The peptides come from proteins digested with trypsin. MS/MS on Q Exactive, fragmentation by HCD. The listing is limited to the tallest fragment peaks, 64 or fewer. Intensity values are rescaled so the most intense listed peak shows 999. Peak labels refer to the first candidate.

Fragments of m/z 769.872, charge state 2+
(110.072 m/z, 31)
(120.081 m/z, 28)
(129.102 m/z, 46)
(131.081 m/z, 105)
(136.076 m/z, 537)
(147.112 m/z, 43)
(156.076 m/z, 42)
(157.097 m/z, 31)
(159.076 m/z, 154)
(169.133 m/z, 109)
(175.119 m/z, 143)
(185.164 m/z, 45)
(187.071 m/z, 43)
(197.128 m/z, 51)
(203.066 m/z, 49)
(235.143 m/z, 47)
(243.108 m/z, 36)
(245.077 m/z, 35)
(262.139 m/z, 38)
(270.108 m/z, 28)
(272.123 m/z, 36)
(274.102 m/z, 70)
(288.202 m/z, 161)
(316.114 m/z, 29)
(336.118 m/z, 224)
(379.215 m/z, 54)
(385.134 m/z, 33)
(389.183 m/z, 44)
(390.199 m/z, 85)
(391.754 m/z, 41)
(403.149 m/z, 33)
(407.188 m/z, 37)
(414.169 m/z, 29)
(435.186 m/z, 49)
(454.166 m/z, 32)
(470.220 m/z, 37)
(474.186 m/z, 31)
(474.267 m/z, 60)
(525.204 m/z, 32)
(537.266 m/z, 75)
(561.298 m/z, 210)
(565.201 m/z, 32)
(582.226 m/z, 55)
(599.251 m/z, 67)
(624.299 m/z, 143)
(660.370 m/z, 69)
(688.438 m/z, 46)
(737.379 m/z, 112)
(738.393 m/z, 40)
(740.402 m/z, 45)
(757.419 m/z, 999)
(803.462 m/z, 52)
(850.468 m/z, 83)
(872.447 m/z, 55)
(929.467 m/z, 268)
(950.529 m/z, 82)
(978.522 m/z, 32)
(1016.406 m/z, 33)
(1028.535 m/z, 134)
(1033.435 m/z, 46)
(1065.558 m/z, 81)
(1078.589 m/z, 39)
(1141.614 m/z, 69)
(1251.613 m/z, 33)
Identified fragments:
147.112 y1
262.139 y2
390.199 y4
537.266 y5
624.299 y6
737.379 y7
850.468 y8
978.522 y9
1065.558 y10
1251.613 y12
159.076 b2
403.149 b4
474.186 b5
129.102 y1-H2O
270.108 b3-H2O
385.134 b4-H2O
131.081 a2
274.102 internal DAS
316.114 internal AED
120.081 Imm-F
Match: SAEDASQILSFGADK
Match confidence: 99%
Not ruled out: none
PTMs: none
Theoretical neutral mass: 1537.7260 Da
Share of listed intensity explained: 23%
Bonds covered: 12 of 14
Precursor neutral mass: 1537.729 Da
Order taken from the database: S1-A2, G12-A13